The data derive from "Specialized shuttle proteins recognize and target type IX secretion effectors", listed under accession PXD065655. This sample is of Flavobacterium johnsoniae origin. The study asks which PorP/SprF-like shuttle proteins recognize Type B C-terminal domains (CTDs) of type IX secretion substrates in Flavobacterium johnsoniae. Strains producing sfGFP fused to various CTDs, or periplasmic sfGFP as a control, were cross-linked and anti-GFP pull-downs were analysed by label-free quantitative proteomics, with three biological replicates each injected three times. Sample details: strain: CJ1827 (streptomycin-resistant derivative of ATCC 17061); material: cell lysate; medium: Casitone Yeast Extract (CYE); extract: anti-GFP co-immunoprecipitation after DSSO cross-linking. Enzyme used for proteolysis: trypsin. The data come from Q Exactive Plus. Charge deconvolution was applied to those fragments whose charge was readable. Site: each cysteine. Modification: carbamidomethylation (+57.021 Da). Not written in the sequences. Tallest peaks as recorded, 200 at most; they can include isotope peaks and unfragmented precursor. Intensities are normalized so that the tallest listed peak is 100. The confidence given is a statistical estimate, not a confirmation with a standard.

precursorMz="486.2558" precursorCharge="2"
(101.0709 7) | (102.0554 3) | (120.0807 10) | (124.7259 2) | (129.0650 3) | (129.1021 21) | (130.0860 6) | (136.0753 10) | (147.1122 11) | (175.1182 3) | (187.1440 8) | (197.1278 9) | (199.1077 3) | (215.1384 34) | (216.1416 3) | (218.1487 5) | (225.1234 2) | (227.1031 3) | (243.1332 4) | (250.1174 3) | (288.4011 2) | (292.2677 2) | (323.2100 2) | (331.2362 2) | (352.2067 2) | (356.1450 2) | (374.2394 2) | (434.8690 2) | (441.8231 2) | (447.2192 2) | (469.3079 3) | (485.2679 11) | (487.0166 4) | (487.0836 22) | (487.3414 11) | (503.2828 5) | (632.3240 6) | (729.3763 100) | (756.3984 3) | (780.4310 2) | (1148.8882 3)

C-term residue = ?
K, that is, lysine.

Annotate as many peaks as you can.
147.1122	y1
374.2394	y4
503.2828	y5
632.3240	y6
729.3763	y7
243.1332	b2
129.1021	y1-H2O
130.0860	y1-NH3
225.1234	b2-H2O
102.0554	a1
215.1384	a2
199.1077	internal PE-CO
227.1031	internal PE
356.1450	internal PEE
216.1416	a2 M+1

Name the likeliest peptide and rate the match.
#1 EIPEELGGK (prob. 99%)

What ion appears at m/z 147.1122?
The ion y1 gives the peak at m/z 147.1122; it corresponds to the last residue (K), charge 1+.

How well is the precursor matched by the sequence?
From the calculated m/z, 486.2558, an error of -0.1 ppm follows.